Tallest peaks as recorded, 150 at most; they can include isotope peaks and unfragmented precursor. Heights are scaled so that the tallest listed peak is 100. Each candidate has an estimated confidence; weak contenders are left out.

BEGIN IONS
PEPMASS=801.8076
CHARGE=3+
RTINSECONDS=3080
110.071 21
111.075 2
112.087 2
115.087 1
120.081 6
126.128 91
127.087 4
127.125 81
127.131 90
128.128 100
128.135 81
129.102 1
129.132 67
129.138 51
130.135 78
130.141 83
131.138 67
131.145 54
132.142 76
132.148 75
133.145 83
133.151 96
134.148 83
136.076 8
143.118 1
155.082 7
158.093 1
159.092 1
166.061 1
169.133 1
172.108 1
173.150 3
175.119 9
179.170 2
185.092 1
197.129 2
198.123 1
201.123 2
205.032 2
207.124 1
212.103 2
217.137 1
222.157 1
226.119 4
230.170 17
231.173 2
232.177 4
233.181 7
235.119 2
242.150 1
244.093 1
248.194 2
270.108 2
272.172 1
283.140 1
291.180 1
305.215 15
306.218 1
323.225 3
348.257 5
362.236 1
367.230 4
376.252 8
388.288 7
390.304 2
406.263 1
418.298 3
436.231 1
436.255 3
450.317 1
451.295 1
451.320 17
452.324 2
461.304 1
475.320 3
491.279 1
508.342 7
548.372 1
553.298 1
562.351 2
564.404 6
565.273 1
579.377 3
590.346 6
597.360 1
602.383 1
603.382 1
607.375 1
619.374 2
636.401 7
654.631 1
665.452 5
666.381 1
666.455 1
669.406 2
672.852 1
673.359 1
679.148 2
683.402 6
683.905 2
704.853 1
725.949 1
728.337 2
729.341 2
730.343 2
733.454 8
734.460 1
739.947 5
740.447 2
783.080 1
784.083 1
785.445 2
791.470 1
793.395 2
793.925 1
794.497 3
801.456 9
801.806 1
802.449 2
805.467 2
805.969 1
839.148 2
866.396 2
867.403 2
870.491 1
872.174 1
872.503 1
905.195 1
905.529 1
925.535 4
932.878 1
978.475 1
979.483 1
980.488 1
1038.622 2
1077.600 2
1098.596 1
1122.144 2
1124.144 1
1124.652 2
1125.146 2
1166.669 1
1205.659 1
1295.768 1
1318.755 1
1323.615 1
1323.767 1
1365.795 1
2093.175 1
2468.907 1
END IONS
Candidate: [TMTpro]-AVDK[TMTpro]TNQLMETLK[TMTpro] (confidence 99%)
Modifications: a TMTpro tag on the N-terminus, a TMTpro tag on K4 and a TMTpro tag on K13 | Formula: C87[13C]21H186N20[15N]6O31S | Calculated monoisotopic mass: 2402.4025 Da | Mass error: -0.6 ppm | Intensity explained: 83% | Bond coverage: 11 of 12 | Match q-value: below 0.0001 | Protein: Golgin subfamily B member 1 (GOLGB1, Q14789) | Protein positions: 2434-2446 | Order taken from the database: K4-T5
Fragment matches:
* 126.128 = reporter
* 127.125 = reporter
* 127.131 = reporter
* 128.128 = reporter
* 128.135 = reporter
* 129.132 = reporter
* 129.138 = reporter
* 130.135 = reporter
* 130.141 = reporter
* 131.138 = reporter
* 131.145 = reporter
* 132.142 = reporter
* 132.148 = reporter
* 133.145 = reporter
* 133.151 = reporter
* 134.148 = reporter
* 305.215 = cleaved tag
* 306.218 = cleaved tag M+1
* 348.257 = a(1)
* 376.252 = b(1)
* 451.320 = y(1)
* 452.324 = y(1) M+1
* 475.320 = b(2)
* 562.351 = b(5)²⁺
* 564.404 = y(2)
* 590.346 = b(3)
* 619.374 = b(6)²⁺
* 665.452 = y(3)
* 666.455 = y(3) M+1
* 683.402 = b(7)²⁺
* 683.905 = b(7)²⁺ M+1
* 739.947 = b(8)²⁺
* 740.447 = b(8)²⁺ M+1
* 794.497 = y(4)
* 801.806 = parent³⁺
* 805.467 = b(9)²⁺
* 805.969 = b(9)²⁺ M+1
* 925.535 = y(5)
* 1038.622 = y(6)
* 1166.669 = y(7)
* 1365.795 = b(7)

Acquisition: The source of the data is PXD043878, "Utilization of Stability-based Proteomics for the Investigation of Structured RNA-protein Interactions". The sample comes from Homo sapiens. Cleaved with trypsin. MS instrument: Orbitrap Exploris 480 | fragmentation: HCD.